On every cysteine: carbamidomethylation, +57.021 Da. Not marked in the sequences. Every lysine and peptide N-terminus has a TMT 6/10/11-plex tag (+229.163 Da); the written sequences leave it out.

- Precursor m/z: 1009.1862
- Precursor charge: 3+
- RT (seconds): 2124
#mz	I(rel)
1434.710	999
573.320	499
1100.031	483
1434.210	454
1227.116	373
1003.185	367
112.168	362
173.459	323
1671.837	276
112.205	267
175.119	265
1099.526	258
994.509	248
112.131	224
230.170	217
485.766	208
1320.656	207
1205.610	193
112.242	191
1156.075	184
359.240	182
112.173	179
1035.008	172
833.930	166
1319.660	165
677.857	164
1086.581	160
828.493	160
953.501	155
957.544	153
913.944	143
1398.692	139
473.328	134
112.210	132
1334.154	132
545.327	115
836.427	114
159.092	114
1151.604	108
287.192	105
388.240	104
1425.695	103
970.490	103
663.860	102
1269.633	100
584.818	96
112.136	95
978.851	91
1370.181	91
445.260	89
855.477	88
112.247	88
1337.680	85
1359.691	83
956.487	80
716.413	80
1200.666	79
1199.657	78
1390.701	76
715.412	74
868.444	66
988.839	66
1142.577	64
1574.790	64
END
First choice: GTGQPGSRPTWPSQCLEELVQELAR
Confidence in the match: firm, 99%
Other candidates: nothing close
PTMs: only the fixed ones | From protein: Protein Shroom1 (SHROOM1, Q2M3G4) | Position in protein: 527-551 | Measured neutral mass: 3024.537 Da | Residues whose order the peaks leave open: P5-R8, P9-T10, S13-Q14
Peak identities:
m/z 159.092: imm. W
m/z 175.119: y1
m/z 230.170: tag ion
m/z 287.192: b1
m/z 359.240: y3
m/z 388.240: b2
m/z 445.260: b3
m/z 485.766: b8++
m/z 545.327: a4
m/z 573.320: b4
m/z 584.818: b10++
m/z 677.857: b11++
m/z 715.412: y6
m/z 828.493: y7
m/z 833.930: b14++
m/z 836.427: y14++
m/z 913.944: b15++
m/z 953.501: b8-NH3
m/z 957.544: y8
m/z 970.490: b16++
m/z 1003.185: p-H2O+++
m/z 1035.008: b17++
m/z 1086.581: y9
m/z 1099.526: b18++
m/z 1100.031: b18++ isotope
m/z 1151.604: b10-NH3
m/z 1156.075: b19++
m/z 1199.657: y10
m/z 1200.666: y10 isotope
m/z 1205.610: b20++
m/z 1227.116: y21++
m/z 1269.633: b21++
m/z 1319.660: y23++
m/z 1334.154: b22++
m/z 1337.680: b11-NH3
m/z 1359.691: y11
m/z 1370.181: y24++
m/z 1390.701: b23++
m/z 1574.790: y13
m/z 1671.837: y14

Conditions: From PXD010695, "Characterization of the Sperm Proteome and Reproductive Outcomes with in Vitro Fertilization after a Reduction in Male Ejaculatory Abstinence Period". organism=Homo sapiens. Experimental condition: material: sperm from semen; clinical group: normal. Enzyme used for proteolysis: trypsin. Instrument used: Orbitrap Fusion. Fragmentation used: HCD.